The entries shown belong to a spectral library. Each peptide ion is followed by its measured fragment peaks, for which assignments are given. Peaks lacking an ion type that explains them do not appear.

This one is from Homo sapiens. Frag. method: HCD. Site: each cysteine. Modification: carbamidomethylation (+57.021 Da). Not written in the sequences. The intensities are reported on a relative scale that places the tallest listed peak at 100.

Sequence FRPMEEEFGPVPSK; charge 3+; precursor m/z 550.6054
102.056 -- 45 = imm(E)
120.081 -- 100 = imm(F)
129.103 -- 17 = y1-H2O
147.113 -- 16 = y1
155.081 -- 7 = int. GP
217.118 -- 17 = y2-NH3
234.146 -- 9 = y2
287.151 -- 12 = b2-NH3
304.177 -- 8 = b2
331.198 -- 57 = y3
334.139 -- 9 = int. EFG
527.328 -- 9 = y5
584.341 -- 23 = y6
661.313 -- 12 = b5
731.408 -- 14 = y7
790.350 -- 18 = b6
891.400 -- 8 = a7
919.396 -- 21 = b7
Chance of being right: 99%

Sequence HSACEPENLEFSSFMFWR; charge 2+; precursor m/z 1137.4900
110.072 -- 10 = imm(H)
175.119 -- 9 = y1
361.198 -- 11 = y2
438.155 -- 5 = b4-H2O
456.167 -- 24 = b4
508.267 -- 13 = y3
557.213 -- 12 = a5
567.197 -- 31 = b5-H2O
585.208 -- 64 = b5
639.307 -- 11 = y4
873.404 -- 11 = y6
960.441 -- 18 = y7
1038.426 -- 11 = b9
1107.516 -- 23 = y8
1128.485 -- 10 = parent-H2O++
1128.985 -- 29 = parent-NH3++
1236.545 -- 23 = y9
1314.535 -- 5 = b11
1349.646 -- 11 = y10
1463.665 -- 14 = y11
1592.706 -- 8 = y12
1689.770 -- 100 = y13
1818.812 -- 12 = y14
Chance of being right: 99%

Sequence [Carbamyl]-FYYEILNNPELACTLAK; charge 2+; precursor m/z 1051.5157
120.081 -- 10 = imm(F)
129.102 -- 10 = y1-H2O
136.076 -- 52 = imm(Y)
163.087 -- 14 = a1
191.081 -- 33 = b1
218.150 -- 20 = y2
293.114 -- 43 = int. YE
299.140 -- 14 = int. YY-CO
327.134 -- 17 = int. YY
340.187 -- 19 = int. PEL
354.145 -- 100 = b2
411.223 -- 10 = int. PELA
432.282 -- 14 = y4
456.176 -- 49 = int. YYE
517.208 -- 64 = b3
592.311 -- 26 = y5
646.251 -- 42 = b4
663.347 -- 34 = y6
776.436 -- 9 = y7
1002.529 -- 54 = y9
1116.573 -- 16 = y10
1230.620 -- 17 = y11
1343.698 -- 20 = y12
Chance of being right: 99%

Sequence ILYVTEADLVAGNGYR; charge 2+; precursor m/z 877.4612
136.076 -- 35 = imm(Y)
175.119 -- 6 = y1
199.181 -- 44 = a2
227.175 -- 80 = b2
231.098 -- 6 = int. TE
235.144 -- 25 = int. YV-CO
263.139 -- 12 = int. YV
277.155 -- 12 = int. LY
302.135 -- 4 = int. TEA
346.176 -- 7 = int. YVT-H2O
364.188 -- 9 = int. YVT
376.223 -- 8 = int. LYV
390.239 -- 58 = b3
395.203 -- 9 = y3
417.161 -- 5 = int. TEAD
461.314 -- 8 = a4
489.309 -- 9 = b4
493.230 -- 4 = int. YVTE
509.248 -- 8 = y4
566.269 -- 44 = y5
590.355 -- 5 = b5
620.280 -- 4 = y6-NH3
637.305 -- 70 = y6
736.374 -- 45 = y7
849.459 -- 42 = y8
905.462 -- 9 = b8
964.484 -- 53 = y9
1035.522 -- 60 = y10
1164.565 -- 43 = y11
1248.592 -- 6 = y12-NH3
1265.614 -- 100 = y12
1364.684 -- 31 = y13
1527.741 -- 21 = y14
Chance of being right: 99%